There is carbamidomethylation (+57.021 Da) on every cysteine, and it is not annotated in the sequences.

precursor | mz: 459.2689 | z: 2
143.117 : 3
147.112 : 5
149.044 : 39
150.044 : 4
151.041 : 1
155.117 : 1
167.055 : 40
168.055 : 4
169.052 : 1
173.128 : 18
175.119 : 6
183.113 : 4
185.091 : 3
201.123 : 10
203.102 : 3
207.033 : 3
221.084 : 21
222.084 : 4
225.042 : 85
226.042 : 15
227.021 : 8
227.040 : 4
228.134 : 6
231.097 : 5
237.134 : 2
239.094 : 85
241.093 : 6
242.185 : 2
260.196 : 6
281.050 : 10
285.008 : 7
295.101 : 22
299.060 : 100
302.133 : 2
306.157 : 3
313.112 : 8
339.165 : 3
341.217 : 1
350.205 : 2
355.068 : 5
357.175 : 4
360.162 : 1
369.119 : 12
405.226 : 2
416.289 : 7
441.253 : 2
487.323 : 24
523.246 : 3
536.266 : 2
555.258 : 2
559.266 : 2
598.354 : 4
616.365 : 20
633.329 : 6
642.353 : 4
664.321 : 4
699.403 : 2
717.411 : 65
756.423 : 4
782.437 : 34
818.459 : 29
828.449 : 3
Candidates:
* VTTEAK[Formyl]LK (high)
Mods: formylation on K6
Share of listed intensity explained: 26%
Bonds covered: 7 of 7
Protein: Myosin-9 (MYH9, P35579)
Organism: Homo sapiens
Observed mass: 916.523 Da
Residues whose order the peaks leave open: none
Peak assignments:
mz,ion
147.112,y1
173.128,a2
183.113,b2-H2O
201.123,b2
242.185,y2-H2O
260.196,y2
302.133,internal TEA
339.165,internal EAK[Formyl]-H2O
341.217,internal AK[Formyl]L
350.205,y6-H2O 2+
357.175,internal EAK[Formyl]
416.289,y3
487.323,y4
598.354,y5-H2O
616.365,y5
699.403,y6-H2O
717.411,y6
818.459,y7

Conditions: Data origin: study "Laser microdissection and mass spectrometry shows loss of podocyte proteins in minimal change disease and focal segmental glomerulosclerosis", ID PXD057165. In terms of species, the sample is from Homo sapiens. Sample conditions: material: kidney glomeruli (laser-microdissected, FFPE biopsy); clinical group: membranous nephropathy. Protease: trypsin. The data come from Q Exactive.